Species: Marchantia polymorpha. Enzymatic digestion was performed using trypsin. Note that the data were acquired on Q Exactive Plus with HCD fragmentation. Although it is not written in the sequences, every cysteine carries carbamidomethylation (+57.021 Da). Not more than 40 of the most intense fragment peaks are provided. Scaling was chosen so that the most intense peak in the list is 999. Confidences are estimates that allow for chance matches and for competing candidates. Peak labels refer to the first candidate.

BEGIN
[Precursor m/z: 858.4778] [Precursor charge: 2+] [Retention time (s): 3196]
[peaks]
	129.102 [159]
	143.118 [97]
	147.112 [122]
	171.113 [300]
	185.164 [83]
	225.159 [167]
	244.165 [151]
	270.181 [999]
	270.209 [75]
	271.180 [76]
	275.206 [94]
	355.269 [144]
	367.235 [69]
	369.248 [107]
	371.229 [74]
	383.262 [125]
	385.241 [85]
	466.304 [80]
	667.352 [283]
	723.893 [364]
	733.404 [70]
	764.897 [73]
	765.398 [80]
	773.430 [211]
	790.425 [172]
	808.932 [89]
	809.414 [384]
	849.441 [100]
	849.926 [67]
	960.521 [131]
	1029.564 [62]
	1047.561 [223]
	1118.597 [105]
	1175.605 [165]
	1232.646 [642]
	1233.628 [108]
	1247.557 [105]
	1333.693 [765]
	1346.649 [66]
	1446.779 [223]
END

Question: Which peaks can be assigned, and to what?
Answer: y1-18 129.102 | a2 143.118 | y1 147.112 | b2 171.113 | b3 270.181 | y2 275.206 | a4 355.269 | VITG internal 371.229 | b4 383.262 | AVIT internal 385.241 | b5-18 466.304 | y14^2+ 667.352 | y15^2+ 723.893 | y6 733.404 | y16-17^2+ 764.897 | y16-17^2+ iso1 765.398 | y16^2+ 773.430 | y7 790.425 | y17^2+ 808.932 | y9 960.521 | y10-18 1029.564 | y10 1047.561 | y11 1118.597 | y12 1175.605 | y13 1232.646 | y14 1333.693 | y15 1446.779

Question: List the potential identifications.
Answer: VAVITGGASGIGEETVKK
Match probability: 99%
Lower-ranked matches: none in contention

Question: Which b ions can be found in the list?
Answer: b2, b3 and b4.